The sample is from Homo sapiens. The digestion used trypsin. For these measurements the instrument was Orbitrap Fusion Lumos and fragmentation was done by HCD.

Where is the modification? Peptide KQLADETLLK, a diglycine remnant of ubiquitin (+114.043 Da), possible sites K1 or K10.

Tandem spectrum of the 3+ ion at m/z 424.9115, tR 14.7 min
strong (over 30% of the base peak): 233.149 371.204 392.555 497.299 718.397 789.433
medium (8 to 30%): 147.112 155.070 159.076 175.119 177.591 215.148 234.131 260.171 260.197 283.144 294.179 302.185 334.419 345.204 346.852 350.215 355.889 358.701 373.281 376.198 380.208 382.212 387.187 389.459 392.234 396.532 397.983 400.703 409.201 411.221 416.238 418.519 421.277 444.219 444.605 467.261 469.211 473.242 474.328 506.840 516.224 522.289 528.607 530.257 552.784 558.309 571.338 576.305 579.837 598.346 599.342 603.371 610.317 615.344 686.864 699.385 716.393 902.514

Modified at K1: K(gg)QLADETLLK. Placement on K1 fits b(2) at 371.204, y(6) at 718.397 and y(7) at 789.433; placement on K10 does not.

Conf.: 0.99
Peaks accounted for:
  718.397 y(6)
  371.204 b(2)
  789.433 y(7)
  147.112 y(1)
  603.371 y(5)
  260.197 y(2)
  373.281 y(3)
  234.131 b(3)-NH3(2+)
  467.261 b(3)-NH3
  215.148 a(1)
  474.328 y(4)
  902.514 y(8)
  177.591 b(2)-NH3(2+)
  302.185 y(5)(2+)